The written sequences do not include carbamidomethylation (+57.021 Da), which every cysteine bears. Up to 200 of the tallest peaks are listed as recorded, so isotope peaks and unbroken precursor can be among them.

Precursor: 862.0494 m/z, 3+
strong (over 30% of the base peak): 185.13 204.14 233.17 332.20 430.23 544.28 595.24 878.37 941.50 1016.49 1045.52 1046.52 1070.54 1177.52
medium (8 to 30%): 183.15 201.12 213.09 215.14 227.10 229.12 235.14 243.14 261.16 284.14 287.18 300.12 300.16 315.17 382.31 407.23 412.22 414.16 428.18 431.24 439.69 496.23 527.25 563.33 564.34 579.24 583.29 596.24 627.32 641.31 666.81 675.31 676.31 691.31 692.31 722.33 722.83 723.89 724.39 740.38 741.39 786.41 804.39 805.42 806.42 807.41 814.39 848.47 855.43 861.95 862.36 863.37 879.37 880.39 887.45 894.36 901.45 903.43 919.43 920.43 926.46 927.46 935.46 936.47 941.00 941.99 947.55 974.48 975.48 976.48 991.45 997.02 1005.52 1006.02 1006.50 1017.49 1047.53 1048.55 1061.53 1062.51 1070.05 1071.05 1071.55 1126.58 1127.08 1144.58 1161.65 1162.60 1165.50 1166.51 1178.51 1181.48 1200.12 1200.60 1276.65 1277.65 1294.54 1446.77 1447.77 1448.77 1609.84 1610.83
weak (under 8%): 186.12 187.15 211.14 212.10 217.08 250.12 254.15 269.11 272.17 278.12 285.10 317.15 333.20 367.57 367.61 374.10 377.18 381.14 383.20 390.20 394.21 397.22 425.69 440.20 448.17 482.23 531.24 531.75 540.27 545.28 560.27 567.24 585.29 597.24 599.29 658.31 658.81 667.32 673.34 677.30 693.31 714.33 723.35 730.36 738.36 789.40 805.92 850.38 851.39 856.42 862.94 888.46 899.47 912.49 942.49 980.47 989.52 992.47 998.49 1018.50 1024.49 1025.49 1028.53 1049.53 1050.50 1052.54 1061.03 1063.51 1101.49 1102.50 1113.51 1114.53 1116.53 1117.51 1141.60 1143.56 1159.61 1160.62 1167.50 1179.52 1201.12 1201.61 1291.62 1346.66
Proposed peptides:
1) HM(ox)YFPWLADIEDMDIM(ox)NPEGK (prob. 0.95)
Modifications: oxidation on M2 and oxidation on M16
Precursor error: +5.5 ppm
Source protein: Putative vitellogenin-1 (A0A4D5RFE2)
Position in protein: 872-892
Measured neutral mass: 2583.126 Da
Order not shown by the fragments: H1-M2, P5-W6, D12-M13, P18-E19, G20-K21
Fragment annotation:
186.12 → y2-H2O
204.14 → y2
285.10 → b2
300.16 → internal-LAD
315.17 → y3-H2O
397.22 → internal-PWL
412.22 → y4-H2O
430.23 → y4
431.24 → y4 iso1
439.69 → b6^2+
448.17 → b3
496.23 → b7^2+
527.25 → y5-NH3
531.24 → b4-CH4SO
531.75 → b8^2+
544.28 → y5
545.28 → y5 iso1
567.24 → a4
595.24 → b4
596.24 → b4 iso1
627.32 → y6-CH4SO
691.31 → y6
804.39 → y7
850.38 → a6
851.39 → a6 iso1
855.43 → y8-CH4SO
878.37 → b6
879.37 → b6 iso1
919.43 → y8
920.43 → y8 iso1
927.46 → b7-CH4SO
991.45 → b7
998.49 → b8-CH4SO
1101.49 → y10-CH4SO
1165.50 → y10
1166.51 → y10 iso1
1177.52 → b9
1294.54 → y11

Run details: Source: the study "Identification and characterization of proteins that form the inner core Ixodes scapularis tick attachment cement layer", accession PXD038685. Organisms in this study: Ixodes scapularis and Oryctolagus cuniculus. Experimental condition: extract: urea protein extract, trypsin digest. The peptides result from digestion with trypsin. Data acquired on Q Exactive HF.